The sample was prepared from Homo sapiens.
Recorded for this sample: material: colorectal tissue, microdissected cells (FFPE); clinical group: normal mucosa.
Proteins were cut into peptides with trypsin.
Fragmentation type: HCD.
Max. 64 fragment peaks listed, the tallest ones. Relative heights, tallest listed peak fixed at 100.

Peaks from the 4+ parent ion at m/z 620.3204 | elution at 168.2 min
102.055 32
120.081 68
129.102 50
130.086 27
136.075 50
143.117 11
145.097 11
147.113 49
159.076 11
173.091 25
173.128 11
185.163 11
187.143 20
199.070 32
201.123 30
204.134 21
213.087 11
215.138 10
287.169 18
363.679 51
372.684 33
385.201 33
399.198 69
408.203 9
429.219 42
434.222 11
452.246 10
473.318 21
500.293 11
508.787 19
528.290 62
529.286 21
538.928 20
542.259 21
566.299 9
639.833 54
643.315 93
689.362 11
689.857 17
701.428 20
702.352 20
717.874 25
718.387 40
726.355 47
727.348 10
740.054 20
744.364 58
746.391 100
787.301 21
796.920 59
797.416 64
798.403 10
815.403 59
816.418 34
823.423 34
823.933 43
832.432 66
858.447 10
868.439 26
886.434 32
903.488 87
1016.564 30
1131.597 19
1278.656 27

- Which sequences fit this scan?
  RGTGGVDTAATGGVFDISN[+0.9840]LDRLGK (secure)

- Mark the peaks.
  {"y14++": 746.391, "b7": 643.315, "y8": 903.488, "b9-H2O++": 399.198, "immonium F": 120.081, "y16++": 832.432, "y15++ isotope": 797.416, "b6": 528.290, "y15++": 796.920, "b9": 815.403, "b8": 744.364, "y11++": 639.833, "b8-H2O++": 363.679, "y1-H2O": 129.102, "y1": 147.113, "b8-H2O": 726.355, "b5": 429.219, "y16-H2O++": 823.423, "b8++": 372.684, "b10": 886.434, "internal IS": 201.123, "y9": 1016.564, "y1-NH3": 130.086, "y11": 1278.656, "internal TA": 173.091, "y13++": 717.874, "b13-H2O++": 542.259, "y2": 204.134, "y4": 473.318, "y6": 701.428, "y9++": 508.787, "y10": 1131.597, "internal GT": 159.076, "internal TA-CO": 145.097, "a6": 500.293, "internal IS-CO": 173.128, "y12++": 689.362, "y8++": 452.246, "y10++": 566.299, "b9++": 408.203}

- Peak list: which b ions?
  b5, b6, b7, b8, b9 and b10.

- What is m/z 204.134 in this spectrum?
  What appears at m/z 204.134 is y2, namely the last 2 residues (GK), charge 1+.

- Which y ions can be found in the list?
  y1, y2, y4, y6, y8, y9, y10, y11, y12, y13, y14, y15 and y16.

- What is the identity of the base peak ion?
  The peak at m/z 746.391 is the ion y14++, which here means the last 14 residues (GGVFDISNLDRLGK), charge 2+.